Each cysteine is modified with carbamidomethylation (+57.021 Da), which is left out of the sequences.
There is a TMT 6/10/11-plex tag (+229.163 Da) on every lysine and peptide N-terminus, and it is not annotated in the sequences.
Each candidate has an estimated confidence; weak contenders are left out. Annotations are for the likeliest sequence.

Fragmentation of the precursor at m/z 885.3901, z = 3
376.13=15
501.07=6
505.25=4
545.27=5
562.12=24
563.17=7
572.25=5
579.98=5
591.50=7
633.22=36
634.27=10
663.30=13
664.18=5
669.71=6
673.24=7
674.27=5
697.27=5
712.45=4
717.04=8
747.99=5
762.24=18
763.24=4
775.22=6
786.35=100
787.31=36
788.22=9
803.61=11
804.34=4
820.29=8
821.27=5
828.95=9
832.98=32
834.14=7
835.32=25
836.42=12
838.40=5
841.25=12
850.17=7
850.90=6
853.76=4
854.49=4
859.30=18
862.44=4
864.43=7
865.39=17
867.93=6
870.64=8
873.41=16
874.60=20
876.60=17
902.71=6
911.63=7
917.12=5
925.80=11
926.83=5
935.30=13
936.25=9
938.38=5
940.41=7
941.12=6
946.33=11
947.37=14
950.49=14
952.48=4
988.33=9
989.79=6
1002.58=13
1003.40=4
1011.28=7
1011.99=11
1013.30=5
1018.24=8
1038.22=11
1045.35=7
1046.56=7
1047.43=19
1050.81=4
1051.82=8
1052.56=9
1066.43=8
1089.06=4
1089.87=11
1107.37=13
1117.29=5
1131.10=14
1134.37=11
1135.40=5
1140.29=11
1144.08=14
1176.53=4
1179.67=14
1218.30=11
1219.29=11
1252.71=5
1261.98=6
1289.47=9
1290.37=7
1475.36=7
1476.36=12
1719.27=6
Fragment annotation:
| m/z | ion |
|---|---|
| 376.13 | y4 |
| 505.25 | y5 |
| 562.12 | y6 |
| 563.17 | y6 M+1 |
| 572.25 | b3 |
| 633.22 | y7 |
| 634.27 | y7 M+1 |
| 762.24 | y8 |
| 763.24 | y8 M+1 |
| 786.35 | b5 |
| 787.31 | b5 M+1 |
| 947.37 | b15++ |
| 988.33 | b6 |
| 1002.58 | b16-H2O++ |
| 1047.43 | b17++ |
| 1066.43 | b18-H2O++ |
| 1117.29 | y12-NH3 |
| 1131.10 | b19-H2O++ |
| 1134.37 | y12 |
| 1135.40 | y12 M+1 |
| 1140.29 | b19++ |
| 1176.53 | b8 |
Top candidate: DNLTLW[+15.9949]TSDTQGDEAEAGEGGEN
Match probability: 90%
Modified residues: oxidation on W6
Formula: C105[13C]4H165N28[15N]O48
Calculated monoisotopic mass: 2653.1466 Da
Precursor mass error: +0.7 ppm
Cleavages seen: 10 of 22
Protein: 14-3-3 protein zeta/delta (Ywhaz, P63101)
Location: 223-245
Species: Mus musculus
Precursor neutral mass: 2653.148 Da
Stretches of unproven order: D1-L3, T4-L5, T7-S8, D9-Q11, G12-A15, G20-N23

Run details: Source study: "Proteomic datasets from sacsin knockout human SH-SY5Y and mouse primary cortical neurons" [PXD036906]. The sample was taken from Mus musculus. The protein sample was treated with trypsin for digestion. The method of fragmentation was CID. Low-resolution MS/MS; allow 0.5 m/z on fragment masses.